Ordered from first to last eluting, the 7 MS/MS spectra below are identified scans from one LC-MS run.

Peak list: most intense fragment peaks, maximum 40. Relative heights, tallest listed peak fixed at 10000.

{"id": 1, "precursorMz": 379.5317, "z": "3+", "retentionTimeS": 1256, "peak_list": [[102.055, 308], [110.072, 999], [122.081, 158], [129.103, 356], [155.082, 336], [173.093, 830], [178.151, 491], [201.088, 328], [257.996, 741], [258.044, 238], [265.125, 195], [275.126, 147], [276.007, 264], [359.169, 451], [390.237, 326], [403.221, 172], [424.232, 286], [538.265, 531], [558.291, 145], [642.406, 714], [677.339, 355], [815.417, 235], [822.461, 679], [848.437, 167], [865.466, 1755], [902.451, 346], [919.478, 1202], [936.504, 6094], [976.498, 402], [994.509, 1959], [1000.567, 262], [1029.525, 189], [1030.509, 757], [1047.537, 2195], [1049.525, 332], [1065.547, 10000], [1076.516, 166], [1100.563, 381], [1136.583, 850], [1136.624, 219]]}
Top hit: AENKRYREA (high)
Intensity explained: 67%; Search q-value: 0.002; Organism: Homo sapiens; Stretches of unproven order: K4-R5, Y6-E8
Matched peaks: 1065.547 y(8); 936.504 y(7); 1047.537 b(8); 919.478 y(7)-NH3; 1136.583 precursor; 173.093 a(2); 1030.509 b(8)-NH3; 822.461 y(6); 538.265 y(4); 677.339 y(5)-NH3; 201.088 b(2); 102.055 imm E; 1029.525 b(8)-H2O; 403.221 y(6)-NH3^2

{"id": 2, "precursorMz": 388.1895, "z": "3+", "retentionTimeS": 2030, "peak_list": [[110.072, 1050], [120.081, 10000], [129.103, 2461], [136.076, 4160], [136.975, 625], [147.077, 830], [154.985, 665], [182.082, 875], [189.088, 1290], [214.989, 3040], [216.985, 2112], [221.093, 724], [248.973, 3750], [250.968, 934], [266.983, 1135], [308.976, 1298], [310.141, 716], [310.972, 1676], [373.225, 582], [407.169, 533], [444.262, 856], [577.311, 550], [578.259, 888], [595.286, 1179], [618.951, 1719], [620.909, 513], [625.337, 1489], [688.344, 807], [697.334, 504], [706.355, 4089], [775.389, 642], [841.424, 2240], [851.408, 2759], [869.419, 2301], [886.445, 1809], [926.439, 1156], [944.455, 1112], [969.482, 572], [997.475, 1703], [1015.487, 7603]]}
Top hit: FEREYKYGA (fairly high)
Intensity explained: 42%; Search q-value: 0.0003; Organism: Homo sapiens; Stretches of unproven order: R3-K6, G8-A9
Matched peaks: 120.081 imm F; 1015.487 y(8); 136.076 imm Y; 869.419 y(7)-NH3; 886.445 y(7); 997.475 y(8)-H2O; 578.259 internal-EREY; 147.077 y(2); 310.141 y(3); 577.311 internal-REYK

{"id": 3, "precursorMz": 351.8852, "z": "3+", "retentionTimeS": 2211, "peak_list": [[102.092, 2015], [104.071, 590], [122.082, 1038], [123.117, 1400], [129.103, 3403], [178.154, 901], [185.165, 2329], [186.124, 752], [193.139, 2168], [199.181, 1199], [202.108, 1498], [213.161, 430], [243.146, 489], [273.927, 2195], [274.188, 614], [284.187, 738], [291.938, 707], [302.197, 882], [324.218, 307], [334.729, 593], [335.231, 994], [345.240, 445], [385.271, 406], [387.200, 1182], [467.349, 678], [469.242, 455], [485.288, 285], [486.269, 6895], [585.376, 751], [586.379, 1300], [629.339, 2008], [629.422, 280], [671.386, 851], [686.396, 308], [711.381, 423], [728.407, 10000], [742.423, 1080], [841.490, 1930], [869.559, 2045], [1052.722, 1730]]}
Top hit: VLIGGKPDRV (high)
Intensity explained: 44%; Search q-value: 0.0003; Organism: Homo sapiens; Stretches of unproven order: V1-L2, G5-K6, P7-D8, R9-V10
Matched peaks: 728.407 y(7); 486.269 y(4); 185.165 a(2); 841.490 y(8); 671.386 y(6); 186.124 internal-GK; 274.188 y(2); 243.146 internal-GGK; 469.242 y(4)-NH3; 213.161 b(2); 711.381 y(7)-NH3; 324.218 b(7)-H2O^2

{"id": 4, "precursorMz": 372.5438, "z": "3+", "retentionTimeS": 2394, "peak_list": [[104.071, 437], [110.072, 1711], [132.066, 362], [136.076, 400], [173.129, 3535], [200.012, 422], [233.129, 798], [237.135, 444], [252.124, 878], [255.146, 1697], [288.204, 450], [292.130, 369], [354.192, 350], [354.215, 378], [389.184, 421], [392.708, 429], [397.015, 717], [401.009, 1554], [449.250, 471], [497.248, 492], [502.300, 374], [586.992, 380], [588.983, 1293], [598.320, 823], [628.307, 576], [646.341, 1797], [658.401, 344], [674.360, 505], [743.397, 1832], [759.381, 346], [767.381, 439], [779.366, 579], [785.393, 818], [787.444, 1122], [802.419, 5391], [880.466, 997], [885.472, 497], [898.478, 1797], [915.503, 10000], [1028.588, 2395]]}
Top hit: SLQERVDRL (high)
Intensity explained: 42%; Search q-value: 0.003; Organism: Homo sapiens; Stretches of unproven order: V6-D7, R8-L9
Matched peaks: 915.503 y(7); 173.129 a(2); 1028.588 y(8); 898.478 y(7)-NH3; 787.444 y(6); 449.250 y(7)-H2O^2; 288.204 y(2); 502.300 y(4); 658.401 y(5)

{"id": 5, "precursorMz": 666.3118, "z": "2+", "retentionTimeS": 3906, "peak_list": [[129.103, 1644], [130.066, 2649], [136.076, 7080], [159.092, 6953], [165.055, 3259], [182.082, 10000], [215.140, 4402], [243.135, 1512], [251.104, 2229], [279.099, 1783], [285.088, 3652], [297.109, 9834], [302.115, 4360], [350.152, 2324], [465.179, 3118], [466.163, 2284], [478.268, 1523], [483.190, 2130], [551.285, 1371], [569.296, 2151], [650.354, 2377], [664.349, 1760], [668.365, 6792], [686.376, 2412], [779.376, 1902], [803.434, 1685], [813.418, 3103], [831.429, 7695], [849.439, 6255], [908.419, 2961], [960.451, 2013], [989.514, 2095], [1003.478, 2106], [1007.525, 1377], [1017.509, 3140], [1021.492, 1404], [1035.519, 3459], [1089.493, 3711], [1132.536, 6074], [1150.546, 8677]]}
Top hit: ELEKSVYWDY (high)
Intensity explained: 75%; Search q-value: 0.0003; Organism: Homo sapiens; Stretches of unproven order: E1-L2, K4-V6
Matched peaks: 182.082 y(1); 297.109 y(2); 1150.546 b(9); 831.429 b(7)-H2O; 136.076 imm Y; 159.092 imm W; 668.365 b(6)-H2O; 849.439 b(7); 1132.536 b(9)-H2O; 215.140 a(2); 302.115 internal-WD; 1089.493 y(8); 1035.519 b(8); 1017.509 b(8)-H2O; 465.179 y(3)-H2O; 686.376 b(6); 350.152 internal-YW; 569.296 b(5)-H2O; 483.190 y(3); 960.451 y(7); 279.099 y(2)-H2O; 478.268 internal-KSVY; 243.135 b(2); 1007.525 a(8)

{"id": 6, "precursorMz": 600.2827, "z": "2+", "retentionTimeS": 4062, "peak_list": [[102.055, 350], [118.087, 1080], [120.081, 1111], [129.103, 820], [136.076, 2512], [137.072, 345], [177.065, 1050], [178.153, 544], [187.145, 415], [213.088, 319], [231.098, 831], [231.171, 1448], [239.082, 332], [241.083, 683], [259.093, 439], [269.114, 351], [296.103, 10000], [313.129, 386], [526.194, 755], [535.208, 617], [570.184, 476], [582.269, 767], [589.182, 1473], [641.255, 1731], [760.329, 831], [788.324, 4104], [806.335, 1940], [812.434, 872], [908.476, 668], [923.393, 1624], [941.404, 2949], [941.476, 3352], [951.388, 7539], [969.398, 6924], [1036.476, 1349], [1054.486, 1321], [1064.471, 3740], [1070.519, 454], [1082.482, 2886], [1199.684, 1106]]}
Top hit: EEEDRFYLV (high)
Intensity explained: 67%; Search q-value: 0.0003; Organism: Homo sapiens; Stretches of unproven order: D4-F6
Matched peaks: 951.388 b(7)-H2O; 969.398 b(7); 788.324 b(6)-H2O; 1064.471 b(8)-H2O; 941.476 y(7); 941.404 a(7); 1082.482 b(8); 136.076 imm Y; 806.335 b(6); 641.255 b(5)-H2O; 231.171 y(2); 1054.486 a(8); 120.081 imm F; 118.087 y(1); 812.434 y(6); 231.098 a(2); 582.269 internal-DRFY; 241.083 b(2)-H2O; 1070.519 y(8); 259.093 b(2); 102.055 a(1)

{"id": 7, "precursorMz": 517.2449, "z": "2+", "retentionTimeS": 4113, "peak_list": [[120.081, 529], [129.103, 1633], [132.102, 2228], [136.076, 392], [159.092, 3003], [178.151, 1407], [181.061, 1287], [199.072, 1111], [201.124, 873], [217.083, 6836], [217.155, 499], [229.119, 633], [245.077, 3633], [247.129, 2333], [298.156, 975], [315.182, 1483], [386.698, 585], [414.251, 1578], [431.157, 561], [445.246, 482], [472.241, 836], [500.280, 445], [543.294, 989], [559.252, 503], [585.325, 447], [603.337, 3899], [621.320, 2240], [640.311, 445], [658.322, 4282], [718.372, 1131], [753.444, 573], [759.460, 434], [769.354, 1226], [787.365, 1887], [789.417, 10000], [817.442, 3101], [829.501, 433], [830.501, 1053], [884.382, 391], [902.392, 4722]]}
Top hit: DEWKVEDL (high)
Intensity explained: 74%; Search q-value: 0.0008; Organism: Homo sapiens; Stretches of unproven order: D1-E2
Matched peaks: 789.417 y(6); 217.083 a(2); 902.392 b(7); 658.322 b(5); 603.337 y(5); 245.077 b(2); 159.092 imm W; 247.129 y(2); 132.102 y(1); 787.365 b(6); 414.251 internal-WKV; 315.182 internal-WK; 769.354 b(6)-H2O; 543.294 internal-EWKV; 472.241 internal-KVED; 229.119 y(2)-H2O; 386.698 y(6)-NH3^2; 431.157 b(3); 559.252 b(4); 585.325 y(5)-H2O; 640.311 b(5)-H2O; 884.382 b(7)-H2O

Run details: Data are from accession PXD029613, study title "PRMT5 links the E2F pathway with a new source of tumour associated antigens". The biological source of the sample is Homo sapiens. The sample: strain: HCT116; material: colon cancer cells. Protease digestion: not performed. The data come from Orbitrap Fusion Lumos.